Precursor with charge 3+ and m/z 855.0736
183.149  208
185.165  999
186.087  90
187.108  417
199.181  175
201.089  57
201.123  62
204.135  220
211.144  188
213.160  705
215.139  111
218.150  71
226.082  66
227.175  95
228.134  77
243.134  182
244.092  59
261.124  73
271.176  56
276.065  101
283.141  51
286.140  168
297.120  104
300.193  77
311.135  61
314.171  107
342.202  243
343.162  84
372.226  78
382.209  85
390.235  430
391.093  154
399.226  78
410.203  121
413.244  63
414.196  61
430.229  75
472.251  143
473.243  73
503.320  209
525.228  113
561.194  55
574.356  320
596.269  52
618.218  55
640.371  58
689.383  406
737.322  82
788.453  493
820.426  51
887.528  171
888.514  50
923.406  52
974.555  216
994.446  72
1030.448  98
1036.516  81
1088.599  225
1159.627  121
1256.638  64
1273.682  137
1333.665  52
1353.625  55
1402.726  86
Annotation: y(2)+ at 204.135; y(3)+ at 390.235; y(4)+ at 503.320; y(5)+ at 574.356; y(6)+ at 689.383; y(7)+ at 788.453; y(8)+ at 887.528; y(9)+ at 974.555; y(10)+ at 1088.599; y(11)+ at 1159.627; y(12)+ at 1273.682; y(13)+ at 1402.726; b(2)+ at 213.160; b(3)+ at 342.202; b(4)+ at 413.244; b(7)+ at 640.371; b(10)+ at 1030.448; y(2)-NH3+ at 187.108; y(3)-H2O+ at 372.226; y(12)-NH3+ at 1256.638; a(2)+ at 185.165; internal NA at 186.087; internal EA at 201.089; internal LE-CO at 215.139; internal EN-H2O at 226.082; internal GGL at 228.134; internal LE at 243.134; internal EN at 244.092; internal DC[Carbamidomethyl] at 276.065; internal GLD at 286.140; internal LK[Carboxymethyl] at 300.193; internal LEA at 314.171; internal GGLD at 343.162; internal DC[Carbamidomethyl]D at 391.093; internal VDAL at 399.226
Top hit: VLEAGGLDC[Carbamidomethyl]DMENANSVVDALK[Carboxymethyl]GK
Confidence: likely

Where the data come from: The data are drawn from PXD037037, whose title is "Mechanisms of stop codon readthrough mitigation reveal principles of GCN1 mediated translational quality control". The study covers Caenorhabditis elegans and Homo sapiens. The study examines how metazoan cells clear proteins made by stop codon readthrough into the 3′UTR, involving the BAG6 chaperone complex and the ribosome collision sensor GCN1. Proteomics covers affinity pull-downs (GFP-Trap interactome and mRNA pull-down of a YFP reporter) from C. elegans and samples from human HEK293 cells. Proteolysis: trypsin. MS2 spectra: HCD, acquired on Q Exactive HF.